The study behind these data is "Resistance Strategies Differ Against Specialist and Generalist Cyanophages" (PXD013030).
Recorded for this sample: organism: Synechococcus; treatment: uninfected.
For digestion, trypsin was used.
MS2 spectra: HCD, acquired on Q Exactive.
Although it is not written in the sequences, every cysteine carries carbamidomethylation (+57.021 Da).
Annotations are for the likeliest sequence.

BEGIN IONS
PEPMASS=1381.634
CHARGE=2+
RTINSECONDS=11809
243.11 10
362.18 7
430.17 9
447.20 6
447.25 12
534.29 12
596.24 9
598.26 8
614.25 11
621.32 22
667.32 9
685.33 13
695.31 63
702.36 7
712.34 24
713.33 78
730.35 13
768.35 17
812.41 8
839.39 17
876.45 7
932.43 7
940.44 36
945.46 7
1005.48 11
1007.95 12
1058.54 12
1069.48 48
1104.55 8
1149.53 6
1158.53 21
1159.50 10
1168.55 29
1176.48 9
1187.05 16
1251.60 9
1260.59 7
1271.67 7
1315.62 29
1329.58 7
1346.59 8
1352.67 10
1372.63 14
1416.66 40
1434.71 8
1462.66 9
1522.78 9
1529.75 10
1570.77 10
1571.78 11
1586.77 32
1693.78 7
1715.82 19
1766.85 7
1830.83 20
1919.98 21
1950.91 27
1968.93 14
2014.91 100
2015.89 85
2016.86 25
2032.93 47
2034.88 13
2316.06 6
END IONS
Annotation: 447.25 (y5) | 534.29 (y6) | 621.32 (y7) | 768.35 (y8) | 839.39 (y9) | 940.44 (y10) | 1069.48 (y11) | 1168.55 (y12) | 1315.62 (y13) | 1416.66 (y14) | 1529.75 (y15) | 1586.77 (y16) | 1715.82 (y17) | 1830.83 (y18) | 2032.93 (y19) | 2316.06 (y22) | 1158.53 (y22++) | 1187.05 (y23++) | 1260.59 (y24++) | 243.11 (b3) | 447.20 (b5) | 730.35 (b8) | 932.43 (b9) | 1176.48 (b11) | 1346.59 (b13) | 1693.78 (b16) | 1005.48 (y11-CH4SO) | 1104.55 (y12-CH4SO) | 1352.67 (y14-CH4SO) | 1522.78 (y16-CH4SO) | 1766.85 (y18-CH4SO) | 1968.93 (y19-CH4SO) | 2014.91 (y19-H2O) | 2015.89 (y19-NH3) | 1007.95 (y19-H2O++) | 1149.53 (y22-H2O++) | 430.17 (b5-NH3) | 614.25 (b7-NH3) | 712.34 (b8-H2O) | 713.33 (b8-NH3) | 1329.58 (b13-NH3) | 702.36 (a8) | 1372.63 (precursor-H2O++)
Candidate peptides:
  AGNFGPSVW[Oxidation]DEGLTFVETAM[Oxidation]SSGGSVK (confidence 90%)
Modified residues: oxidation on W9 and oxidation on M20; Molecular formula: C120H180N30O43S; Bond coverage: 18 of 26; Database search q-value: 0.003; Order not shown by the fragments: A1-N3, P6-V8, G23-K27